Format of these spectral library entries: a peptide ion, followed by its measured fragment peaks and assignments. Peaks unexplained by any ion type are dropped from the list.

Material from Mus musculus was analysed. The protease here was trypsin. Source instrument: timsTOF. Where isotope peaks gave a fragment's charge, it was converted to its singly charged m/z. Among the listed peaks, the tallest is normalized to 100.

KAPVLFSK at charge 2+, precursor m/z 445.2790
70.066 41 immonium P
72.082 25 immonium V
84.081 79 immonium K-NH3
86.097 72 immonium L/I
101.108 5 a1
120.081 11 immonium F
129.102 100 y1-H2O
130.086 14 y1-NH3
147.113 20 y1
182.128 2 b2-H2O
183.113 9 b2-NH3
200.139 45 b2
234.145 7 y2
310.212 8 int PVL
381.212 7 y3
457.279 2 int PVLF
494.297 10 y4
593.365 2 y5
690.418 35 y6
761.459 5 y7
Match confidence: 99%